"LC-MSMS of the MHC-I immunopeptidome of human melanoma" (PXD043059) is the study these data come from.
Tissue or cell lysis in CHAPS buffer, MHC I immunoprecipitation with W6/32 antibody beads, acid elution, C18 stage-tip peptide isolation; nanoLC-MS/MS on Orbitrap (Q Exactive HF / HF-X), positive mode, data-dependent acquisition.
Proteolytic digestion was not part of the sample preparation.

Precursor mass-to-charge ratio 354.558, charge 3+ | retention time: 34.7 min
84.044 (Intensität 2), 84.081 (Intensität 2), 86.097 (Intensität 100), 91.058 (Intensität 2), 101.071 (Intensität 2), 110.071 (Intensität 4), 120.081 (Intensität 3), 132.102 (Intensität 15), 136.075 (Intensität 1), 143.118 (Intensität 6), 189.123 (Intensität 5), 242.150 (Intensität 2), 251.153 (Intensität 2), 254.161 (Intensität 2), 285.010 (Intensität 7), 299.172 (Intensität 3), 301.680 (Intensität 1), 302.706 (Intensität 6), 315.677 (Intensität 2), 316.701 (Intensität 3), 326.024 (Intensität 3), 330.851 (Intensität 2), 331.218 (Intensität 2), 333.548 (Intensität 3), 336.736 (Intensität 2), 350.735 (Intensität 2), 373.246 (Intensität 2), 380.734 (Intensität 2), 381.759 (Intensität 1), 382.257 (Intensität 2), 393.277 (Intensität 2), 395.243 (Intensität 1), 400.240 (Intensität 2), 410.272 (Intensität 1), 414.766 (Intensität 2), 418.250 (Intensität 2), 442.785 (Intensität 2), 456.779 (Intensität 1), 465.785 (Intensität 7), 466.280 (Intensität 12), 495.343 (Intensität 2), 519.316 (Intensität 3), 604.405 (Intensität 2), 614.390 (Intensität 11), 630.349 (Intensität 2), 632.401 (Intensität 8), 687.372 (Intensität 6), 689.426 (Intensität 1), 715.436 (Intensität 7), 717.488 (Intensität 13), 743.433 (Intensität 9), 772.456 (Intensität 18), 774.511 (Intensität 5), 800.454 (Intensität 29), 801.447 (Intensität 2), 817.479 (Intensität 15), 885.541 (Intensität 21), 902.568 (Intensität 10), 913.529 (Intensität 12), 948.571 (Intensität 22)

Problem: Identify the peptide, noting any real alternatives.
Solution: LPRKHIQGL [99%]

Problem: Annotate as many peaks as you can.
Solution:
immonium Q-NH3 84.04
immonium K-NH3 84.08
immonium L/I 86.10
immonium Q 101.07
immonium H 110.07
y1 132.10
y2 189.12
int IQ 242.15
int PR 254.16
y3-H2O 299.17
b5(2+) 316.70
b6(2+) 373.25
int PRK 382.26
b8-H2O(2+) 456.78
b8(2+) 465.79
y8-NH3(2+) 466.28
b4 495.34
int PRKH 519.32
a5 604.41
b5-H2O 614.39
b5 632.40
b8-NH3 913.53
y8 948.57

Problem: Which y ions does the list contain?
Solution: y1, y2 and y8.